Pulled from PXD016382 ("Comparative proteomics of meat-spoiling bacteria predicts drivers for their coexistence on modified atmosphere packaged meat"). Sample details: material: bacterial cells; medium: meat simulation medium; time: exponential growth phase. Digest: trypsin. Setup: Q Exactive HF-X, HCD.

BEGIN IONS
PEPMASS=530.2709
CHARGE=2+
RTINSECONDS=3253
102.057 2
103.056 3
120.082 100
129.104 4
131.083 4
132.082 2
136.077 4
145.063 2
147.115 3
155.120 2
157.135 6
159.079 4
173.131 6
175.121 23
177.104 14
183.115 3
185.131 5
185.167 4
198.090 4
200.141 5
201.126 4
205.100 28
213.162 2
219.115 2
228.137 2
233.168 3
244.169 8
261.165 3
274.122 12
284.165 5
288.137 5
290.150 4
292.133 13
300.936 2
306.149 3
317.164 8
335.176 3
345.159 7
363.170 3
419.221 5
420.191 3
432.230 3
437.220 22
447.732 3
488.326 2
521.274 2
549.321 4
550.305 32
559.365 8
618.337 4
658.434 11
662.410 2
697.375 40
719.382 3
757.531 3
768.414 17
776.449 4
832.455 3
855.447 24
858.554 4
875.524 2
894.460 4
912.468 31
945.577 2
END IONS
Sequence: FGSAFLFDR
Probability correct: 90%
Modifications: none | Molecular formula: C51H70N12O13 | Monoisotopic mass: 1058.5185 Da | Error: +8.2 ppm | Matched intensity: 74% | Protein match: Aminoacyltransferase FemA (KII88_02760, A0AB35FYM6) | Organism: Leuconostoc gelidum | Neutral mass: 1058.527 Da | Residues the ladder does not order: none
Marked peaks: imm. F = 120.082, y5 = 697.375, y4 = 550.305, y8 = 912.468, b2 = 205.100, y7 = 855.447, y1 = 175.121, y3 = 437.220, y6 = 768.414, a2 = 177.104, b3 = 292.133, b3-H2O = 274.122, b4-H2O = 345.159, y7-H2O++ = 419.221, internal SAF-H2O = 288.137, internal SA-CO = 131.083, y2 = 290.150, y8-H2O = 894.460, internal SA = 159.079, internal FL-CO = 233.168, a4 = 335.176, internal FL = 261.165, y8-H2O++ = 447.732, y3-NH3 = 420.191, b4 = 363.170, internal SAF = 306.149, internal AF = 219.115, internal GS = 145.063
Likely co-fragmented peptide: LSTVVASILR, charge 2, m/z 529.84; its peaks: b2 = 201.126, y4 = 488.326, y5 = 559.365, y6 = 658.434, y8 = 858.554